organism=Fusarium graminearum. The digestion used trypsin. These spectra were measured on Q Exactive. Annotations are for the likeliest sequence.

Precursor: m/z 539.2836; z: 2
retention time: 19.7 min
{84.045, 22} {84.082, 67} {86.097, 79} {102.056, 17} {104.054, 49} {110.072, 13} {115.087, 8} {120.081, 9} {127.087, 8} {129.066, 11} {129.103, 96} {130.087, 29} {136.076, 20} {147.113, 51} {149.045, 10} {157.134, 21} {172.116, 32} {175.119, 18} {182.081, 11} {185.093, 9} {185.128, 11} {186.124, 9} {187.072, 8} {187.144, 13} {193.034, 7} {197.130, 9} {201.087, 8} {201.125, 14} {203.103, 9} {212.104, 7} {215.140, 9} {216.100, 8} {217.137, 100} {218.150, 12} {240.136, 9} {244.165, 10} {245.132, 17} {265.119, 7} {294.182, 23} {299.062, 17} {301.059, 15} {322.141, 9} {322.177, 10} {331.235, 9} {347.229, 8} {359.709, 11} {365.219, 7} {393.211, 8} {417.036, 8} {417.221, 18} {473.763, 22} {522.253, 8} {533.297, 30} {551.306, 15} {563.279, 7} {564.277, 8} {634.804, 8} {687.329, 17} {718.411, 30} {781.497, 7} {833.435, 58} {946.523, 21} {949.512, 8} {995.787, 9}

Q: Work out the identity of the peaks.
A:
147.113  y1 +K
347.229  y3 +SL
533.297  y5 +GE
718.411  y7 +GK
359.709  y7^2+
833.435  y8 +D
417.221  y8^2+
946.523  y9 +L
473.763  y9^2+
245.132  b2 +ML
129.103  y1-18
130.087  y1-17
217.137  a2
186.124  internal GK
187.072  internal GE
201.125  internal SL
84.045  imm(E-18)
84.082  imm(K-17)
86.097  imm(L/I)
102.056  imm(E)
104.054  imm(M)

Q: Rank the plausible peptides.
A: MLDGKGESLK (firm, 99%)

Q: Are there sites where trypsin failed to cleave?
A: missed=1; after K5.

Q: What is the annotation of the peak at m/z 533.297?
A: Peak at m/z 533.297, assigned y5: the last 5 residues (GESLK), charge 1+.

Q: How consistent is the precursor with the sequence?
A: Computed m/z 539.2841, giving -0.9 ppm error.